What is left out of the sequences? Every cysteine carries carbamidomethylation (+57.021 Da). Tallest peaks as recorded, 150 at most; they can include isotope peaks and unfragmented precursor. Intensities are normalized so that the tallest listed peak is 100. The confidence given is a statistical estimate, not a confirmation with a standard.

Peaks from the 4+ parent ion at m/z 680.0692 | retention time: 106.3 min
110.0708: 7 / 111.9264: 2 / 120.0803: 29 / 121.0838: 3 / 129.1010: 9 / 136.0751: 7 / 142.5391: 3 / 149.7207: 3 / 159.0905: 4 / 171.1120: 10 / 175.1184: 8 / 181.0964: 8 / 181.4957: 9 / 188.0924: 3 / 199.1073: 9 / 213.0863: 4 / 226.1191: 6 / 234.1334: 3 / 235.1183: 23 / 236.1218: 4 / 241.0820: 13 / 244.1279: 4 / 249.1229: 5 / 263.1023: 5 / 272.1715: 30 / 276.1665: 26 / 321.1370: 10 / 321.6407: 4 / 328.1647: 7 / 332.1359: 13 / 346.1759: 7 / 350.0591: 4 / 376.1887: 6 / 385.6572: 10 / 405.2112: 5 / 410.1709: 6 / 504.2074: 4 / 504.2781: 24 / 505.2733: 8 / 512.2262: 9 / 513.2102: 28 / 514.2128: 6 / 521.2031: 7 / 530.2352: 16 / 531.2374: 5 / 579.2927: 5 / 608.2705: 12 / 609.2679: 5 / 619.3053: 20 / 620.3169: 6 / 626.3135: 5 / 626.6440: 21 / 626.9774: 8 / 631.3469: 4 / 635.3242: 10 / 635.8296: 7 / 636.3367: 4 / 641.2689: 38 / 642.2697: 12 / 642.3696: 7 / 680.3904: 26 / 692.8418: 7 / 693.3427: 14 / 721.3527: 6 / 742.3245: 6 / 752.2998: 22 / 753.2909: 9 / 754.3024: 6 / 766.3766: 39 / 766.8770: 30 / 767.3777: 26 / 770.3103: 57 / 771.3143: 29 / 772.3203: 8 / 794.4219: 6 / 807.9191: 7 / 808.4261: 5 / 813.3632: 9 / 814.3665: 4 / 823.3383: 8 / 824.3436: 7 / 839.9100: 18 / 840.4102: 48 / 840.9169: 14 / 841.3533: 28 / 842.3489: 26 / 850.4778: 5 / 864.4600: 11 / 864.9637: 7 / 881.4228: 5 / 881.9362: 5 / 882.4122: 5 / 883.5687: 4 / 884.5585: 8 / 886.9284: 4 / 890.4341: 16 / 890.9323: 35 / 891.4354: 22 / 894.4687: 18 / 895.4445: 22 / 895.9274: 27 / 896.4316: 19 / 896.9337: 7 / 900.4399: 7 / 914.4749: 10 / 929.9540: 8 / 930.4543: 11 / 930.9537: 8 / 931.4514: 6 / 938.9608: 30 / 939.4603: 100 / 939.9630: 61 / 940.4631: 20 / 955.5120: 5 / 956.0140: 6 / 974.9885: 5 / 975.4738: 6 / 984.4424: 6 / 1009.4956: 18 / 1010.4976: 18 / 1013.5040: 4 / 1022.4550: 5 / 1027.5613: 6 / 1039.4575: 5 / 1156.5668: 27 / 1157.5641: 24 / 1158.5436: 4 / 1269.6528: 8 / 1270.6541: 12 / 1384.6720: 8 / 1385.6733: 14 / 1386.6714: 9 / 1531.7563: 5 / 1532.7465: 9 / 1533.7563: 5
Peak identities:
| m/z | ion |
|---|---|
| 175.1184 | y1 |
| 276.1665 | y2 |
| 405.2112 | y3 |
| 504.2781 | y4 |
| 619.3053 | y5 |
| 766.3766 | y6 |
| 894.4687 | y7 |
| 1009.4956 | y8 |
| 1156.5668 | y9 |
| 1269.6528 | y10 |
| 635.3242 | y10(2+) |
| 1384.6720 | y11 |
| 692.8418 | y11(2+) |
| 1531.7563 | y12 |
| 839.9100 | y13(2+) |
| 890.4341 | y14(2+) |
| 938.9608 | y15(2+) |
| 626.3135 | y15(3+) |
| 235.1183 | b2 |
| 513.2102 | b4 |
| 641.2689 | b5 |
| 321.1370 | b5(2+) |
| 770.3103 | b6 |
| 385.6572 | b6(2+) |
| 841.3533 | b7 |
| 1039.4575 | b9 |
| 244.1279 | y4-NH3(2+) |
| 881.4228 | y14-H2O(2+) |
| 929.9540 | y15-H2O(2+) |
| 930.4543 | y15-NH3(2+) |
| 332.1359 | b3-H2O |
| 752.2998 | b6-H2O |
| 753.2909 | b6-NH3 |
| 823.3383 | b7-H2O |
| 171.1120 | int PT-CO |
| 181.0964 | int PT-H2O |
| 199.1073 | int PT |
| 213.0863 | int PD |
| 249.1229 | int TF |
| 263.1023 | int FD |
| 328.1647 | int PTF-H2O |
| 346.1759 | int PTF |
| 376.1887 | int FDL |
| 410.1709 | int FFD |
| 504.2074 | int PDYQ |
| 608.2705 | int PTFFD |
| 721.3527 | int PTFFDL |
| 110.0708 | H immonium |
| 120.0803 | F immonium |
| 136.0751 | Y immonium |
| 121.0838 | F immonium isotope |
| 236.1218 | b2 isotope |
| 321.6407 | b5(2+) isotope |
| 514.2128 | b4 isotope |
| 635.8296 | y10(2+) isotope |
| 636.3367 | y10(2+) 2nd isotope |
| 642.2697 | b5 isotope |
| 767.3777 | y6 isotope |
| 771.3143 | b6 isotope |
| 772.3203 | b6 2nd isotope |
| 824.3436 | b7-H2O isotope |
| 930.9537 | y15-NH3(2+) isotope |
| 931.4514 | y15-NH3(2+) 2nd isotope |
| 1010.4976 | y8 isotope |
| 1157.5641 | y9 isotope |
| 1270.6541 | y10 isotope |
| 1385.6733 | y11 isotope |
| 1386.6714 | y11 2nd isotope |
| 1532.7465 | y12 isotope |
| 1533.7563 | y12 2nd isotope |
Possible sequences:
1. HPDYQEAPTFFDLFDKFDVETR (almost certain)
Monoisotopic mass: 2716.2445 Da
Matched intensity: 53%
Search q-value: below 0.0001
From protein: Uncharacterized protein (TGME49_314480, S8ER74)
Location: 396-417
Observed mass: 2716.248 Da

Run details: The biological source of the sample is Toxoplasma gondii ME49. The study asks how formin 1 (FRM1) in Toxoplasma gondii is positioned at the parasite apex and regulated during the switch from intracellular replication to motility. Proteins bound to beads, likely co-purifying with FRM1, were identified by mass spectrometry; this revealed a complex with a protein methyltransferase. Experimental condition: strain: ME49; extract: in-gel tryptic digest. The protease here was trypsin. MS instrument: Orbitrap Eclipse.